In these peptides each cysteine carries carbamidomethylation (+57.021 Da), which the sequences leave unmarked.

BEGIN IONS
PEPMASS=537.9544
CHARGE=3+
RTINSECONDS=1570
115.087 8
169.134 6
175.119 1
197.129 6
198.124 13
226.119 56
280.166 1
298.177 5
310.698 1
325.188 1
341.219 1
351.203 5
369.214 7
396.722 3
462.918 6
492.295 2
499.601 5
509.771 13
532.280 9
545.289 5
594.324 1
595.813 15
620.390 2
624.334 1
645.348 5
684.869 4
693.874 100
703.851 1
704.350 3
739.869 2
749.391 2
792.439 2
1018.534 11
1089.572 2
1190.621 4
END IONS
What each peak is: y1 +R 175.119 | y4 +AVF 492.295 | y5 +K 620.390 | y5++ 310.698 | y7 +GD 792.439 | y7++ 396.722 | y9 +PE 1018.534 | y9++ 509.771 | y10 +A 1089.572 | y10++ 545.289 | y11 +T 1190.621 | y11++ 595.813 | y12++ +V 645.348 | y13++ +P 693.874 | y13+++ 462.918 | b2 +PQ 226.119 | b6 594.324 | y13-H2O++ 684.869 | y14-NH3++ 749.391 | a2 198.124 | precursor-NH3+++ 532.280 | PV-CO internal 169.134 | PV internal 197.129 | PVT-H2O internal 280.166 | PVT internal 298.177 | QPV internal 325.188 | PVTA internal 369.214
Shortlist: {"PQPVTAPEGDKAVFR": 0.99}
Modifications: none
Chemical formula: C72H114N20O22
Observed mass: 1610.841 Da
Order not fixed by the main ion series: P1-Q2, P7-E8, G9-D10, A12-F14

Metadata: Experimental condition: run type: standard. MS/MS fragmentation: HCD. The peptides are synthetic standards.